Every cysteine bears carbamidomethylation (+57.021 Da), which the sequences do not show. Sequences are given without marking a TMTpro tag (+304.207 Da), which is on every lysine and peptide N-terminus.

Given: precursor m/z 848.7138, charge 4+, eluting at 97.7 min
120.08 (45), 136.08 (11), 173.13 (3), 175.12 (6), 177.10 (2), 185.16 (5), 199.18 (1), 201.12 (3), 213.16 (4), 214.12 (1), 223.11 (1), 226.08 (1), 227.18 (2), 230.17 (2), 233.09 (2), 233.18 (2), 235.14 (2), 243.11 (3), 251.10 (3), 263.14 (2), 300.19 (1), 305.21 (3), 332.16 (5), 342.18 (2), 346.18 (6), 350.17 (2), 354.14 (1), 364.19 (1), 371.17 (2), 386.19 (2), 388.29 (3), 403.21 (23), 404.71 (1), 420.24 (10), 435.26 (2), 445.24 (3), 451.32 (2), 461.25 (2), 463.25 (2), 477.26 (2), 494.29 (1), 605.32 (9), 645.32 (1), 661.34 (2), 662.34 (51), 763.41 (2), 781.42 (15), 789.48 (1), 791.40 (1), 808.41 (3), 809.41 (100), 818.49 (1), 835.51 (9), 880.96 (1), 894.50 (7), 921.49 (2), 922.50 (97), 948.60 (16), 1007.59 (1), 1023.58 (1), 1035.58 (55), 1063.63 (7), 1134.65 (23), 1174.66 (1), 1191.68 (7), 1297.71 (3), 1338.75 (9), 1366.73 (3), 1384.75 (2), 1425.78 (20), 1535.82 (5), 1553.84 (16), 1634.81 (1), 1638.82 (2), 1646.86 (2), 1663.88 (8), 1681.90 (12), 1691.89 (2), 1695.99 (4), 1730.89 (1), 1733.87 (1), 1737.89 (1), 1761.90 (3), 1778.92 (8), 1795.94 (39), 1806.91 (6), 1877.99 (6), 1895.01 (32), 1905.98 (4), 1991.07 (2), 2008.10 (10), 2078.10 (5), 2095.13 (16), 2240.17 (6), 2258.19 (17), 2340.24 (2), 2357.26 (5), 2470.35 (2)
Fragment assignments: 175.12 [y_1 +R], 403.21 [y_3 +PM], 835.51 [y_4 +K], 948.60 [y_5 +I], 1063.63 [y_6 +D], 1191.68 [y_7 +Q], 1338.75 [y_8 +F], 1425.78 [y_9 +S], 1553.84 [y_10 +Q], 1681.90 [y_11 +Q], 1795.94 [y_12 +N], 1895.01 [y_13 +V], 2008.10 [y_14 +L], 2095.13 [y_15 +S], 2258.19 [y_16 +Y], 2357.26 [y_17 +V], 2470.35 [y_18 +L], 420.24 [b_1 +N(+0.98)], 477.26 [b_2 +G], 605.32 [b_3 +Q], 662.34 [b_4 +G], 809.41 [b_5 +F], 922.50 [b_6 +I], 1035.58 [b_7 +L], 1134.65 [b_8 +V], 1297.71 [b_9 +Y], 1384.75 [b_10 +S], 386.19 [y_3-NH3], 818.49 [y_4-NH3], 1174.66 [y_7-NH3], 1535.82 [y_10-H2O], 1663.88 [y_11-H2O], 1778.92 [y_12-NH3], 1877.99 [y_13-NH3], 1991.07 [y_14-NH3], 2078.10 [y_15-NH3], 2240.17 [y_16-H2O], 2340.24 [y_17-NH3], 645.32 [b_4-NH3], 791.40 [b_5-H2O], 1366.73 [b_10-H2O], 781.42 [a_5], 894.50 [a_6], 1007.59 [a_7], 173.13 [internal SL-CO], 185.16 [internal LV-CO], 199.18 [internal IL-CO], 201.12 [internal SL], 213.16 [internal LV], 214.12 [internal VN], 223.11 [internal YS-CO], 227.18 [internal IL], 233.09 [internal YS-H2O], 235.14 [internal VY-CO], 243.11 [internal NQ], 251.10 [internal YS], 263.14 [internal VY], 300.19 [internal SLV], 332.16 [internal VYS-H2O], 342.18 [internal VNQ], 346.18 [internal YSL-H2O], 350.17 [internal VYS], 364.19 [internal YSL], 371.17 [internal NQQ], 463.25 [internal LVYS], 789.48 [internal QDIK], 120.08 [Imm-F], 136.08 [Imm-Y], 305.21 [tag ion]
Top candidate: N(+0.98)GQGFILVYSLVNQQSFQDIKPMR
How sure: firm, 99%
Modified residues: deamidation on N1; Formula: C141[13C]14H245N35[15N]4O43S; Calculated mass: 3390.8255 Da; Precursor mass error: +0.2 ppm; Cleavages seen: 22 of 23; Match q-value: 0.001; Observed mass: 3390.826 Da; Order not fixed by the main ion series: P22-M23

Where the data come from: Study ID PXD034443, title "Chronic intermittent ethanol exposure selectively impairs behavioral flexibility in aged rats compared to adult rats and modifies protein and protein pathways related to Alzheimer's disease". Species of origin: Rattus norvegicus. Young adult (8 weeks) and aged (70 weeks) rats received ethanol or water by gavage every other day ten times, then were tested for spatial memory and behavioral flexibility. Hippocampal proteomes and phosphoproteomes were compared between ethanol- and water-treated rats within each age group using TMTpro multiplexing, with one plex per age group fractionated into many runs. The sample: material: hippocampus; time: aged (70 weeks old at start); tmt mix: ethanol gavage and water gavage rats; fraction: 18. Proteolysis: trypsin. MS/MS acquired on Q Exactive HF.